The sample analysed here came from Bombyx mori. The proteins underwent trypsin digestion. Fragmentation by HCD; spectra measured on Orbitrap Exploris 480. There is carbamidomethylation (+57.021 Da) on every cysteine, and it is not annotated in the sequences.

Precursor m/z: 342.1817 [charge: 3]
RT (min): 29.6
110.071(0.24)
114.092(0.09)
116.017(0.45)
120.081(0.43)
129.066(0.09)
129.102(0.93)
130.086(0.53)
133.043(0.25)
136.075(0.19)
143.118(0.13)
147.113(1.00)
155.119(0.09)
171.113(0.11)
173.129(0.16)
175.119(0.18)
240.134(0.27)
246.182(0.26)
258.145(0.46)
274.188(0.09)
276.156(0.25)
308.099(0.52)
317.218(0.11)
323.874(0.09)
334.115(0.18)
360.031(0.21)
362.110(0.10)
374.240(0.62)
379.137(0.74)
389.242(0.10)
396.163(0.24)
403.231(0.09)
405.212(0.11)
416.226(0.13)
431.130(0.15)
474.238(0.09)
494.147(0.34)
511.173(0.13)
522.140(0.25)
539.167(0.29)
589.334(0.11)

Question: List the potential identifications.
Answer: KEFSGSIEK 98%

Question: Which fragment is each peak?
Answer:
- 120.081: imm F
- 129.102: y1-H2O
- 130.086: y1-NH3
- 147.113: y1
- 240.134: b2-H2O
- 258.145: b2
- 276.156: y2
- 389.242: y3
- 405.212: b3
- 474.238: b4-H2O

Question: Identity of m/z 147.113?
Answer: Ion y1 is the peak at m/z 147.113: the last residue (K), charge 1+.

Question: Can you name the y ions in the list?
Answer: y1, y2 and y3.

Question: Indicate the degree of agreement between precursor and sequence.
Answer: The theoretical m/z is 342.1818, which gives an error of -0.4 ppm.